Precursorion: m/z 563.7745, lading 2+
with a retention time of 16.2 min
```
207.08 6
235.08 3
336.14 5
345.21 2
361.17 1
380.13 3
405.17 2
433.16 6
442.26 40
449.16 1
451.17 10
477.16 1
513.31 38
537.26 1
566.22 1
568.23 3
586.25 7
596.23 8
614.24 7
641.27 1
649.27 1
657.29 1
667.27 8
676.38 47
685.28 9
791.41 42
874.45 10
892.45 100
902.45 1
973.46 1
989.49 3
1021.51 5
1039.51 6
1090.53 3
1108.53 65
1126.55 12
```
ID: SFTDYAPLGR, 0.99
Modifications: none
Formula: C51H75N13O16
Monoisotopic mass: 1125.5455 Da
Error: -9.8 ppm
Intensity explained: 65%
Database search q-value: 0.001
Cleavage: one end was not made by the enzyme
Order not fixed by the main ion series: P7-R10
Assignments: {"892.45": "y8", "676.38": "y6", "791.41": "y7", "513.31": "y5", "1126.55": "precursor", "874.45": "y8-18", "685.28": "b6", "596.23": "b5-18", "667.27": "b6-18", "614.24": "b5", "586.25": "a5", "1039.51": "y9", "1021.51": "y9-18", "657.29": "a6"}

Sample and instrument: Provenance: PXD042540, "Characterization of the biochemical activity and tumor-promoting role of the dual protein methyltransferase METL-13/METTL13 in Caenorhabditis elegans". The sample originates from Caenorhabditis elegans. The digestion used Glu-C.